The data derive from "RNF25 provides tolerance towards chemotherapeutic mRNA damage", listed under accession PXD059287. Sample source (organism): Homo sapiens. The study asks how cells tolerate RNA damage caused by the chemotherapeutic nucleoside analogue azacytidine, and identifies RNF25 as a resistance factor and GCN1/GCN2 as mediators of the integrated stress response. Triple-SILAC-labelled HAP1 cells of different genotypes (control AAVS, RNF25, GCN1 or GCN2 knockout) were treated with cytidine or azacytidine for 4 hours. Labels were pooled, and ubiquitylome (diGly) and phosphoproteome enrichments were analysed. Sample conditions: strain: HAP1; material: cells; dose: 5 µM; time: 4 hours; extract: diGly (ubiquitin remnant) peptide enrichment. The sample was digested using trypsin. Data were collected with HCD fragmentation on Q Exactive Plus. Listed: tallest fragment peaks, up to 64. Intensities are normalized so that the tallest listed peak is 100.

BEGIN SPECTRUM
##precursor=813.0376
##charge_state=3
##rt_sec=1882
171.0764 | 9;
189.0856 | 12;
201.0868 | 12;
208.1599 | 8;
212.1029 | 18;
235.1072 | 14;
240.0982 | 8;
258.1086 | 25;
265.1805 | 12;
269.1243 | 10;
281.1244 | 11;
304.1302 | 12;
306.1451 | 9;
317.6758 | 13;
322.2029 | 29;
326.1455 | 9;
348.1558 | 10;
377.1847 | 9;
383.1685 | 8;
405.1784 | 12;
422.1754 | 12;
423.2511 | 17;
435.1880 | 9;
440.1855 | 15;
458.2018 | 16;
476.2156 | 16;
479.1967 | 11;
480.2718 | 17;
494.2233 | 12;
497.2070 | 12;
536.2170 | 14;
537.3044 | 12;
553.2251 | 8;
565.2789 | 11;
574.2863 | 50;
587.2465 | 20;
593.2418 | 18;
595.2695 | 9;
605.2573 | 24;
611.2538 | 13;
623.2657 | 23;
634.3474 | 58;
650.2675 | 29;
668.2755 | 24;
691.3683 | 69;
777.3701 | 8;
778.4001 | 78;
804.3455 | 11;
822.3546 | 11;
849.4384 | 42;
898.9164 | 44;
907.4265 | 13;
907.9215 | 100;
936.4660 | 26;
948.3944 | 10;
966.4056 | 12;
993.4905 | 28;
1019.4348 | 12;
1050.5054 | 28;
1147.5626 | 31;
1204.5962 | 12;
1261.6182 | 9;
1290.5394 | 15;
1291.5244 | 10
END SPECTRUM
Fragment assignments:
208.1599	y2
265.1805	y3
322.2029	y4
423.2511	y5
480.2718	y6
634.3474	y8
317.6758	y8(2+)
691.3683	y9
778.4001	y10
849.4384	y11
936.4660	y12
993.4905	y13
1050.5054	y14
1147.5626	y15
574.2863	y15(2+)
1204.5962	y16
1261.6182	y17
907.9215	y26(2+)
189.0856	b2
494.2233	b5
623.2657	b6
948.3944	b11
1290.5394	b17
565.2789	y15-H2O(2+)
898.9164	y26-H2O(2+)
171.0764	b2-H2O
258.1086	b3-H2O
405.1784	b4-H2O
476.2156	b5-H2O
605.2573	b6-H2O
595.2695	a6
201.0868	AE internal
212.1029	PGG internal
235.1072	SF internal
269.1243	PGGG internal
306.1451	SFA internal
326.1455	PGGGG internal
348.1558	FAE internal
383.1685	PGGGGG internal
435.1880	SFAE internal
ID: TSSFAEPGGGGGGGGGGPGGSASGPGGTGGGK(+4.03) 99%
Chemical formula: C97H145[2H]4N33O41 | Matched intensity: 75% | Cleavages seen: 19 of 31 | Protein: Glycogen synthase kinase-3 alpha (GSK3A, P49840) | Protein positions: 19-50 | Taxon: Homo sapiens | Order taken from the database: T1-S2, S3-A5, P7-G11, P25-G26, G31-K32